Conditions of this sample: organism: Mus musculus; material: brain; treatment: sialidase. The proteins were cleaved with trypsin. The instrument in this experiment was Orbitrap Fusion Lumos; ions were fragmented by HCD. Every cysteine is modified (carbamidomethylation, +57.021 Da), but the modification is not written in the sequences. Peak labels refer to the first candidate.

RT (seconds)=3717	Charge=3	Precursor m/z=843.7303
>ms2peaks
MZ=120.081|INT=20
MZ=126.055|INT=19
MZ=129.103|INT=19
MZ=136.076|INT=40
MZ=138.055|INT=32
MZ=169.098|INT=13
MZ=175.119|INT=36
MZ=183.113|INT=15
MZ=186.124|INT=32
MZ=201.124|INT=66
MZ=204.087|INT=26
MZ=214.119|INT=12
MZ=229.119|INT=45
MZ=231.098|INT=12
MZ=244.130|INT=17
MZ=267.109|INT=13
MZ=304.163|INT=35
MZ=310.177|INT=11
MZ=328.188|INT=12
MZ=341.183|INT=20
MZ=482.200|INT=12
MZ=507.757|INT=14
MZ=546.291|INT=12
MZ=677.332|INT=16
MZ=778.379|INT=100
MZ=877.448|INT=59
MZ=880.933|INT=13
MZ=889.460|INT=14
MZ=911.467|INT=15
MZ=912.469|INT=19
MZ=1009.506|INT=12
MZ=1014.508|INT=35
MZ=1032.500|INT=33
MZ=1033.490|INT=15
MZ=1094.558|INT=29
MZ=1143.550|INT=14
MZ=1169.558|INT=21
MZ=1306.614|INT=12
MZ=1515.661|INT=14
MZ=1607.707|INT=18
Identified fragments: 175.119: y1 | 304.163: y2 | 546.291: y4 | 677.332: y5 | 778.379: y6 | 877.448: y7 | 1014.508: y8 | 507.757: y8++ | 1143.550: y9 | 1306.614: y10 | 1607.707: y13 | 229.119: b2 | 328.188: b3 | 1515.661: b14 | 310.177: b3-H2O | 201.124: a2 | 267.109: int HE | 136.076: imm(Y)
Suggested sequence: EVVAGSHELGQ[Deamidated]DYEHVTMLQ[Deamidated]ER (likely) or EVVAGSHELGQDYEHVTMLQ[Deamidated]ER selected as M+1 (long shot)
Either deamidation, or the instrument picked a heavier isotope.
Observed mass: 2528.169 Da